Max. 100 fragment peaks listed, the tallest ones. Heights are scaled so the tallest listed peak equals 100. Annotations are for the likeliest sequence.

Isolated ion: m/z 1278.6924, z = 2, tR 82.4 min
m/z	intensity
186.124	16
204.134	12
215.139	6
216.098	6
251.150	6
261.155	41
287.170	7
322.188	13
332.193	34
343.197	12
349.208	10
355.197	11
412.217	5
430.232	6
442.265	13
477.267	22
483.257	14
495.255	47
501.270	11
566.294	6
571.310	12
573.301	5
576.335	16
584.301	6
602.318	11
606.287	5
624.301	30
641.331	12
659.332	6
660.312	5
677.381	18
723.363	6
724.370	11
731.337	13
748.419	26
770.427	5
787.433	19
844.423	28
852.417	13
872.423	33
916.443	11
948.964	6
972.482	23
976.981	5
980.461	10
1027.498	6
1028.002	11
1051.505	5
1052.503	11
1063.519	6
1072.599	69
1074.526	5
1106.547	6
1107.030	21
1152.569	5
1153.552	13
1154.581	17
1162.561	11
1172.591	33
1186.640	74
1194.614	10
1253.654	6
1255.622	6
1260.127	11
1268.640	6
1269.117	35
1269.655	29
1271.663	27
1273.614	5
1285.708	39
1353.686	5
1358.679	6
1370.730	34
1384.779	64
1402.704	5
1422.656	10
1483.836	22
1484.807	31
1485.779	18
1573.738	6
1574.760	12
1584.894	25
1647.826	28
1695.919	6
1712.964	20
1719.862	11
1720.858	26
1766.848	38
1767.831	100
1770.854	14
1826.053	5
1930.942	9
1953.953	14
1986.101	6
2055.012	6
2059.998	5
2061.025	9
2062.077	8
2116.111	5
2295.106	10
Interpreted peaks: 1186.640 y11+, 1072.599 y10+, 1384.779 y13+, 1285.708 y12+, 1370.730 b12+, 1172.591 b10+, 844.423 b7+, 1271.663 b11+, 748.419 y7+, 1584.894 y15+, 972.482 b8+, 1483.836 y14+, 477.267 y4+, 1712.964 y16+, 677.381 y6+, 1154.581 b10-H2O+, 576.335 y5+, 731.337 b6+, 442.265 b4+, 343.197 int IQT, 571.310 b5+, 349.208 y3+, 2062.077 b19-H2O+, 430.232 int TVQT, 1253.654 b11-H2O+, 1695.919 y16-NH3+, 1826.053 y17+
Potential peptides:
  ALKEEC[+57.0215]IQTVVVNPNIATVQTTK (0.99)
Mods: carbamidomethylation on C6 | Precursor error: +2.9 ppm | Matched intensity: 39% | Bond coverage: 15 of 22 | Neutral mass: 2555.370 Da | Order not shown by the fragments: A1-E4, P14-I16, T21-K23

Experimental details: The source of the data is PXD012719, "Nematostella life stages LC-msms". Origin (species): Nematostella vectensis. Proteins were subjected to digestion with trypsin. These are HCD spectra acquired on Q Exactive.